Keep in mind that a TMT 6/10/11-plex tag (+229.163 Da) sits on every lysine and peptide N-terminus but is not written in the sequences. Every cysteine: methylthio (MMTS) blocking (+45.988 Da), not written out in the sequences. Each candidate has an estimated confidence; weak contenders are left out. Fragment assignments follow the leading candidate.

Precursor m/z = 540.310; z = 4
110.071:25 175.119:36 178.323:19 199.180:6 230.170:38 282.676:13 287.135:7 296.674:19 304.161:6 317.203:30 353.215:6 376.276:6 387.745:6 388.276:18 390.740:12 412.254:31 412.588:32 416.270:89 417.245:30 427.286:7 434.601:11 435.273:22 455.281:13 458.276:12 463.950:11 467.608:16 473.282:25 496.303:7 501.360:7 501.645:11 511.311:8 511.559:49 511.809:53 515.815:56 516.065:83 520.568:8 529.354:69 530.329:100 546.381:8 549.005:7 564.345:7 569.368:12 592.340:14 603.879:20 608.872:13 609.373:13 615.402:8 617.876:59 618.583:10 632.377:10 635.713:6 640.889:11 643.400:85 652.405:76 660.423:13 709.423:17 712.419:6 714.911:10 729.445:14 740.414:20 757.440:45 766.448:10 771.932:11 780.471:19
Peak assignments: 175.119 (y(1)+), 304.161 (y(2)+), 417.245 (y(3)+), 530.329 (y(4)+), 780.471 (y(6)+), 390.740 (y(6)++), 569.368 (y(7)++), 317.203 (b(1)+), 416.270 (b(2)+), 529.354 (b(3)+), 643.400 (b(4)+), 757.440 (b(5)+), 287.135 (y(2)-NH3+), 603.879 (y(8)-H3PO4++), 652.405 (y(9)-H3PO4++), 766.448 (y(11)-H3PO4++), 740.414 (b(5)-NH3+), 640.889 (b(8)-H3PO4++), 709.423 (b(9)-H3PO4++), 388.276 (a(2)+), 501.360 (a(3)+), 615.402 (a(4)+), 729.445 (a(5)+), 515.815 (p-H3PO4++++), 110.071 (immonium H), 230.170 (tag ion), 516.065 (p-H3PO4++++ 13C)
Possible identities:
1) SVLNNPS(ph)KHIIIER, near certain, 99%
Theoretical neutral mass: 2157.2077 Da
Explained intensity: 62%
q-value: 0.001
Species: Mus musculus
Measured neutral mass: 2157.211 Da

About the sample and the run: Material from Mus musculus was analysed. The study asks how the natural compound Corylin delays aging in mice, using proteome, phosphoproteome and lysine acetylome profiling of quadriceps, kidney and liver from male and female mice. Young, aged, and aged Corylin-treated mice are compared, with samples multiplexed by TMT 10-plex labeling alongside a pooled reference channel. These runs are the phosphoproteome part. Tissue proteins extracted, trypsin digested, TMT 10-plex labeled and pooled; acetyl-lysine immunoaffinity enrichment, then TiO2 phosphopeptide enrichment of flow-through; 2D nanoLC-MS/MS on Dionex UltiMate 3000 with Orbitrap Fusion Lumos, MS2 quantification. Conditions of this sample: strain: C57BL/6J; material: quadriceps muscle; extract: TiO2 phosphopeptide enrichment (acetyl-lysine flow-through); sex: male; mixed groups: young, aged, aged + Corylin, pooled reference. Protein digestion was performed with trypsin. Spectra from Orbitrap Fusion Lumos.